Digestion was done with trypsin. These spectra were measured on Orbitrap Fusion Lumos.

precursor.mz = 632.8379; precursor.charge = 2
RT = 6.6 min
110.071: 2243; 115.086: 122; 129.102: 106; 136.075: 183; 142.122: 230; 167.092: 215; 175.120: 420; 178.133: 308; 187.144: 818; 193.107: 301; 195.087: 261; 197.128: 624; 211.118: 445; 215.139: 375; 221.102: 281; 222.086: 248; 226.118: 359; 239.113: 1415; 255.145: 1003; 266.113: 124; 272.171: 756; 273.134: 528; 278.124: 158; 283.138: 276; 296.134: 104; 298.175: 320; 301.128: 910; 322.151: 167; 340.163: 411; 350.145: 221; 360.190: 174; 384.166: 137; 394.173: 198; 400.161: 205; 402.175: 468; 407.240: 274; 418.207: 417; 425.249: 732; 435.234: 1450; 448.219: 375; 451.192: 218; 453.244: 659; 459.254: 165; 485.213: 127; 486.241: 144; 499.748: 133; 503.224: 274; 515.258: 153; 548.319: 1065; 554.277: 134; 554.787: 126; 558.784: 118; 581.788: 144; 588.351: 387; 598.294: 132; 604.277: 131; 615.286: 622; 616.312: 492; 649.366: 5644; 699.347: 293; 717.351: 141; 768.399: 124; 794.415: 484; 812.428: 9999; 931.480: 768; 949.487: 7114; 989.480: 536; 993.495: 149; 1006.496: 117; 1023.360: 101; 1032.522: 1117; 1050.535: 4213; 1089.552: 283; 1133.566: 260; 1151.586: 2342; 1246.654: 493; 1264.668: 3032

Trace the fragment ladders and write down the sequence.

The precursor ion (m/z 632.8379, charge 2+) has a neutral mass of 1263.661 Da.

Beginning at water plus a proton (19.018), read the y ions from the C-terminus:
y1 175.120: +156.102 = R
y2 272.171: +97.051 = P
y3 435.234: +163.063 = Y
y4 548.319: +113.085 = L/I
y5 649.366: +101.047 = T
y6 812.428: +163.062 = Y
y7 949.487: +137.059 = H
y8 1050.535: +101.048 = T
y9 1151.586: +101.051 = T
Remaining mass between the last y ion and MH+: 113.08 = L/I

Beginning at a proton (1.007), read the b ions from the N-terminus:
b2 215.139: +214.132 = maybe L/I + T; order not shown
b4 453.244: +238.105 = maybe H + T; order not shown
b5 616.312: +163.068 = Y
b6 717.351: +101.039 = T
b8 993.495: +276.144 = maybe L/I + Y; order not shown
From the last b ion up to MH+ less water: 253.16 = maybe P + R; order not shown

The peptide ITTHYTIYPR is the match, with a theoretical mass of 1263.661 Da. These steps cannot tell L from I.

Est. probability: 0.99
Identified fragments: 110.071 imm. H, 136.075 imm. Y, 175.120 y1, 187.144 a2, 197.128 b2-H2O, 211.118 int(TH-CO), 215.139 b2, 221.102 int(TH-H2O), 239.113 int(TH), 255.145 y2-NH3, 272.171 y2, 273.134 int(HY-CO), 298.175 b3-H2O, 301.128 int(HY), 322.151 int(TTH-H2O), 340.163 int(TTH), 384.166 int(THY-H2O), 402.175 int(THY), 418.207 y3-NH3, 425.249 a4, 435.234 y3, 453.244 b4, 503.224 int(TTHY), 515.258 int(HYTI), 548.319 y4, 598.294 b5-H2O, 616.312 b5, 649.366 y5, 699.347 b6-H2O, 717.351 b6, 794.415 y6-H2O, 812.428 y6, 931.480 y7-H2O, 949.487 y7, 993.495 b8, 1032.522 y8-H2O, 1050.535 y8, 1133.566 y9-H2O, 1151.586 y9, 1264.668 prec